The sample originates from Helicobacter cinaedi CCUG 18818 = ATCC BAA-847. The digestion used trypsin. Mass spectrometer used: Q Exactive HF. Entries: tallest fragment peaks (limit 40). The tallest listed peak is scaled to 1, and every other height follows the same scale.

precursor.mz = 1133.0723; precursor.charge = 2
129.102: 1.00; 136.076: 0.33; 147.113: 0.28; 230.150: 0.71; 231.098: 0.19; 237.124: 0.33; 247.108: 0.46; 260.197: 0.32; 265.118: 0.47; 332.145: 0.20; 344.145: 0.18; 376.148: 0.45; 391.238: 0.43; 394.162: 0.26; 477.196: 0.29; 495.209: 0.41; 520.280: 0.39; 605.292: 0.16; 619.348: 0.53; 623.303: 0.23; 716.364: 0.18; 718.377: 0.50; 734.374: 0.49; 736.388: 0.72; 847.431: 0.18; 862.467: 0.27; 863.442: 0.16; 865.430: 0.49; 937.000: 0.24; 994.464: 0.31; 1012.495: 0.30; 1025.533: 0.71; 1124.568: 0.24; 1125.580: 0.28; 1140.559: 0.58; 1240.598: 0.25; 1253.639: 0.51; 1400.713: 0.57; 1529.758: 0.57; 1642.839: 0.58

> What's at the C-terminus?
K, lysine.

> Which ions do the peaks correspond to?
* 129.102 = y1-H2O
* 136.076 = immonium Y
* 147.113 = y1
* 230.150 = internal TK
* 231.098 = internal TE
* 237.124 = a2
* 247.108 = b2-H2O
* 260.197 = y2
* 265.118 = b2
* 332.145 = internal TET
* 344.145 = internal DVE
* 376.148 = b3-H2O
* 391.238 = y3
* 394.162 = b3
* 477.196 = b4-H2O
* 495.209 = b4
* 520.280 = y4
* 605.292 = b5-H2O
* 619.348 = y5
* 623.303 = b5
* 716.364 = y6-H2O
* 718.377 = b6-H2O
* 734.374 = y6
* 736.388 = b6
* 862.467 = y7
* 865.430 = b7
* 994.464 = b16-H2O^2
* 1012.495 = b8
* 1025.533 = y8
* 1124.568 = parent-NH3^2
* 1125.580 = b9
* 1140.559 = y9
* 1240.598 = b10
* 1253.639 = y10
* 1400.713 = y11
* 1529.758 = y12
* 1642.839 = y13

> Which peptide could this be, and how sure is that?
YTETKLEFIDYKDVEMLK
Conf.: firm

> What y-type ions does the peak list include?
y1, y2, y3, y4, y5, y6, y7, y8, y9, y10, y11, y12 and y13.

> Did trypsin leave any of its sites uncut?
Yes, 2; the enzyme did not cut after K5 and K12.